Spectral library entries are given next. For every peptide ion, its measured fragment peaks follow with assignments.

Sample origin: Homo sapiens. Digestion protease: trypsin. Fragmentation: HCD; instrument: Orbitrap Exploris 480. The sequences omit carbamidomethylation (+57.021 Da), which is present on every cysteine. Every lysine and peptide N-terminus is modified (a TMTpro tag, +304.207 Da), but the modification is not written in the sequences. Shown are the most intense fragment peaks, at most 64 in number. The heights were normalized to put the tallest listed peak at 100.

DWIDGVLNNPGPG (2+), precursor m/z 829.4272
110.06=2
110.07=3
120.08=15
136.08=6
138.05=3
155.08=15 [y2-H2O]
159.09=4 [W immonium]
173.09=100 [y2]
175.12=5
183.11=2
195.08=4
197.13=2
201.12=2
212.07=3
212.10=8 [y3-H2O]
213.09=2
226.12=2
228.13=4 [LN internal]
229.09=5 [NN internal]
230.11=34 [y3]
230.17=6
233.18=4
235.07=6
252.10=2
305.21=7 [intact tag]
309.12=2
309.16=2 [y4-H2O]
322.24=2
323.22=12
325.15=3
327.17=61 [y4]
360.21=3
388.29=3
404.28=2
407.16=6
418.30=2
420.24=23 [b1]
446.23=4
451.32=10
578.32=4 [a2]
606.32=21 [b2]
608.83=3
666.35=2
691.41=4 [a3]
692.36=2
701.49=2
719.40=20 [b3]
726.36=3
734.87=11
820.91=2 [p-NH3²⁺]
834.43=33 [b4]
890.45=2
891.45=48 [b5]
962.52=20 [a6]
972.51=3 [b6-H2O]
990.52=44 [b6]
1077.50=2
1103.60=14 [b7]
1217.65=10 [b8]
1286.66=3
1303.69=2 [a9]
1308.60=2
1314.66=2 [b9-NH3]
1331.69=7 [b9]
Conf.: firm

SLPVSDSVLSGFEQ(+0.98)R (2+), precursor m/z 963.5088
110.07=16
116.07=8
120.08=45 [F immonium]
136.08=43
138.05=52
159.09=13
168.07=11
169.13=17
175.12=69 [y1]
179.17=9
197.13=11
204.09=23
230.17=59
232.18=15
233.18=22
283.14=19
304.16=31 [y2]
305.21=63 [intact tag]
323.22=42
364.25=10 [a1]
376.25=18
388.29=19
392.25=99 [b1]
404.28=10
418.30=13
440.28=14
451.32=42
463.28=14
465.78=8
475.32=13
477.33=23 [a2]
487.32=15 [b2-H2O]
505.33=72 [b2]
508.34=11
562.35=10
565.36=10
595.37=8
603.38=9
618.38=10
619.41=9
626.35=17
637.29=8 [y5]
701.45=18 [b4]
716.46=9
724.32=13 [y6]
837.41=9 [y7]
903.51=19 [b6]
955.00=19 [p-NH3²⁺]
990.54=8 [b7]
1023.51=98 [y9]
1138.54=9 [y10]
1139.54=11 [y10+i]
1225.57=15 [y11]
1226.57=21 [y11+i]
1421.69=59 [y13]
1422.69=100 [y13+i]
1535.78=21
1622.81=10
1697.85=9
1752.87=8
1765.88=19
1766.88=41
1769.89=44
1771.89=60
Conf.: firm

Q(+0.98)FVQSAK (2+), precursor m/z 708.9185
110.07=22
120.08=18 [F immonium]
136.08=20
138.05=9
143.08=11
143.12=13
150.14=26
155.08=10
158.09=11
169.13=12
171.08=22
173.15=9
175.12=44
175.16=9
179.17=12
198.08=8
230.17=77
232.18=19
233.18=28
242.15=10
258.11=8
305.21=100 [intact tag]
308.16=12
323.22=57
347.24=15
349.25=18
365.25=10
376.25=12
388.29=18
406.26=12 [a1]
420.24=14
433.27=10
434.26=50 [b1]
440.28=28
451.32=74 [y1]
522.36=24 [y2]
546.36=10
553.33=9 [a2]
576.36=21
579.38=11
581.33=41 [b2]
581.36=19
609.39=37 [y3]
611.33=9
636.40=13
652.40=11 [a3]
680.39=45 [b3]
720.42=10 [y4-NH3]
737.45=29 [y4]
780.45=8 [a4]
808.45=34 [b4]
836.52=17 [y5]
895.48=23 [b5]
948.51=9 [b6-H2O]
966.52=11 [b6]
983.58=13 [y6]
995.49=11
1112.63=12
1187.67=13
1239.68=18
1255.70=8
1256.70=38
1259.71=53
1261.72=64
Conf.: firm

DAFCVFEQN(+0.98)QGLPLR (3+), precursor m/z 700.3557
110.07=3
120.08=100 [F immonium]
136.08=4
143.12=3
159.09=5
175.12=25 [y1]
183.15=5 [LP-CO internal]
211.14=4 [LP internal]
219.15=4
230.17=4
240.10=5
244.09=6 [QN(+0.98) internal]
249.12=6 [FE-CO internal]
263.07=4
277.12=12 [FE internal]
305.21=7 [intact tag]
323.22=9
354.19=10
368.23=12 [y3-NH3]
376.25=6
385.26=39 [y3]
399.69=3
403.72=4
412.15=3
420.24=12 [b1]
451.23=3
451.32=12
491.28=31 [b2]
498.34=5 [y4]
539.28=4
555.36=25 [y5]
564.31=7
564.40=5
596.30=16
610.35=7 [a3]
637.35=4
638.35=45 [b3]
666.39=5 [y6-NH3]
681.39=7
683.42=41 [y6]
707.37=43
709.39=15
752.44=4
770.38=15 [a4]
793.38=8
797.37=4
798.38=56 [b4]
798.45=30 [y7]
806.44=7
869.45=6 [a5]
891.47=4
892.45=5
893.45=5
896.44=4
897.44=30 [b5]
909.48=6 [y8-NH3]
926.50=24 [y8]
1040.52=4
1044.51=5 [b6]
1055.55=15 [y9]
1173.56=5 [b7]
1185.60=4 [y10-NH3]
1202.61=13 [y10]
1242.58=3
Conf.: firm